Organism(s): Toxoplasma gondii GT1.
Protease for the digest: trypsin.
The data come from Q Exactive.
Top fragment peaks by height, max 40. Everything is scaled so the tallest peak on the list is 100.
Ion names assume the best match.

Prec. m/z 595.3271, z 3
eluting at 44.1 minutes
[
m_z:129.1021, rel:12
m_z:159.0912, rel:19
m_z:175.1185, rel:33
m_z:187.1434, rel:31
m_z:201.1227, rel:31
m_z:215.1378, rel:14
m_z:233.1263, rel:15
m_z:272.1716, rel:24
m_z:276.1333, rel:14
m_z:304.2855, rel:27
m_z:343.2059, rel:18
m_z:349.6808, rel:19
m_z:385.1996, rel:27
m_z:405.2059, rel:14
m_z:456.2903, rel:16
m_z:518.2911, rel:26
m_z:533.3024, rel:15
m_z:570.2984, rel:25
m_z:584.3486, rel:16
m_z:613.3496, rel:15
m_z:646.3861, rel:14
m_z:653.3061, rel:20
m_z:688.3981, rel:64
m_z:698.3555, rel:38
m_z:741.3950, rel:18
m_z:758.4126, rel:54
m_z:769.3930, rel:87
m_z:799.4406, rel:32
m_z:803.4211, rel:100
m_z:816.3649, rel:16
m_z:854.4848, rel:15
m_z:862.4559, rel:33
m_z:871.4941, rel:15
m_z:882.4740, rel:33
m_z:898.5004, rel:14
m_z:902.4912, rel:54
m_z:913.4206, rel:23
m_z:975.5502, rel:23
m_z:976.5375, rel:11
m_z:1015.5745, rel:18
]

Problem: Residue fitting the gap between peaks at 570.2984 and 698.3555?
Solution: Gap 128.0571: glutamine (Q), residue mass 128.0586.

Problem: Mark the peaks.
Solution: 175.12 = y1, 187.14 = internal LT-CO, 215.14 = internal LT, 349.68 = b7²⁺, 385.20 = b8²⁺, 405.21 = y3, 518.29 = y4, 570.30 = b6, 688.40 = y6, 698.36 = b7, 741.40 = y14-H2O²⁺, 769.39 = b8, 803.42 = y7, 854.48 = a9, 882.47 = b9, 902.49 = y8, 1015.57 = y9

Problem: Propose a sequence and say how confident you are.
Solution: GRADVAQALVDGLLTER
How sure: near certain, 99%

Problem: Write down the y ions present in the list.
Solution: y1, y3, y4, y6, y7, y8 and y9.